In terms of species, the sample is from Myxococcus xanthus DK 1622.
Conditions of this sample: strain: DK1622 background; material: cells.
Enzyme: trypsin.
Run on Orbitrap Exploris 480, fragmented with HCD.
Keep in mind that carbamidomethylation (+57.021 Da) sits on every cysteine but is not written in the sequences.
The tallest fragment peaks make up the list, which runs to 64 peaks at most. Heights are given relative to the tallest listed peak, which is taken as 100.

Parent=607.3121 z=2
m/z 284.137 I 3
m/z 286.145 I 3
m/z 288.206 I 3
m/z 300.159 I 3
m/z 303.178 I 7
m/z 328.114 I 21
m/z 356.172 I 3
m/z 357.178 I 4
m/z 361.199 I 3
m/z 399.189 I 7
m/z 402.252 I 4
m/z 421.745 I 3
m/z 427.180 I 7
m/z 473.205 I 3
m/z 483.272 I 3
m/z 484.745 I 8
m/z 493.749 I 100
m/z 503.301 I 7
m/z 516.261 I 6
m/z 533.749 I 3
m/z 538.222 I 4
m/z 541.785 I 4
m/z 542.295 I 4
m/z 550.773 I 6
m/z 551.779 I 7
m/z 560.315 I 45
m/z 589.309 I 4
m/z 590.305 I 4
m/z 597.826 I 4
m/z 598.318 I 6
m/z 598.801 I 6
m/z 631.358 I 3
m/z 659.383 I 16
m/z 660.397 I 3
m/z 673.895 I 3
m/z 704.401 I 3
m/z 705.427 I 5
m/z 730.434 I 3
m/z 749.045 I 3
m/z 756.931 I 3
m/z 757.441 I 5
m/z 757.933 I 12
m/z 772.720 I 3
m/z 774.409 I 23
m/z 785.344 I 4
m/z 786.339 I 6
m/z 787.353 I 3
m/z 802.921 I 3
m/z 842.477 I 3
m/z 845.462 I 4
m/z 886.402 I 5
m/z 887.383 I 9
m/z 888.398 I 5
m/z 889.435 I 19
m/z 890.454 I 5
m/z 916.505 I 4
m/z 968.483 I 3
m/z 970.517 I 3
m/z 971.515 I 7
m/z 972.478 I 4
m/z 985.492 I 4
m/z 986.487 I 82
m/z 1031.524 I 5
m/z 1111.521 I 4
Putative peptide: LNPDDVGTVAGR, 99%
Formula: C50H84N16O19 | Monoisotopic mass: 1212.6099 Da | Precursor mass error: -0.2 ppm | Explained intensity: 64% | Bonds covered: 9 of 11 | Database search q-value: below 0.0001 | Protein match: histidine kinase (cheA4, Q1D8X0) | Residues: 604-615 | Order not shown by the fragments: A10-R12
Interpreted peaks: 303.18 y3+, 402.25 y4+, 503.30 y5+, 560.32 y6+, 659.38 y7+, 774.41 y8+, 889.44 y9+, 986.49 y10+, 493.75 y10++, 550.77 y11++, 968.48 y10-H2O+, 484.75 y10-H2O++, 538.22 b5-NH3+, 598.80 prec-NH3++, 328.11 internal PDD, 427.18 internal PDDV